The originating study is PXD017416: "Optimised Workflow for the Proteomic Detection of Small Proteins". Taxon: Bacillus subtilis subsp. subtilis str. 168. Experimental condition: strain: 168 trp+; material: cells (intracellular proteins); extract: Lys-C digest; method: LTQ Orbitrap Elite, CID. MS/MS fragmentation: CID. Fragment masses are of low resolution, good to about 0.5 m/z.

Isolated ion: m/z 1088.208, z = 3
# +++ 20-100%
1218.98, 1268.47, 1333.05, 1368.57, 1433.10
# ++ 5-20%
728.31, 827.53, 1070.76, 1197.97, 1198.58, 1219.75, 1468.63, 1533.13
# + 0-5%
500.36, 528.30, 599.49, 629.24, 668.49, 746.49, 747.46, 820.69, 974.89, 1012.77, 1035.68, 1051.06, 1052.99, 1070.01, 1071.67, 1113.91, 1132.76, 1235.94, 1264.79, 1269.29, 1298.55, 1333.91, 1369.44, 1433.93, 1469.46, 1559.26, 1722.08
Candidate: VVEAEAEVPLAMAEALREGNIGVMDYMNIK (fairly high)
Modified residues: none; Formula: C141H232N36O46S3; Bonds covered: 9 of 29; Protein: Flotillin-like protein FloA (floA, P54466); Residues: 276-305; Residues the ladder does not order: P9-I21, G22-D25, Y26-K30
Ions assigned:
* 528.30 = b5
* 599.49 = b6
* 668.49 = y5
* 728.31 = b7
* 827.53 = b8
* 1070.76 = y9
* 1071.67 = y9 isotope
* 1218.98 = y22^2
* 1268.47 = y23^2
* 1333.05 = y24^2
* 1368.57 = y25^2
* 1433.10 = y26^2
* 1468.63 = y27^2
* 1533.13 = y28^2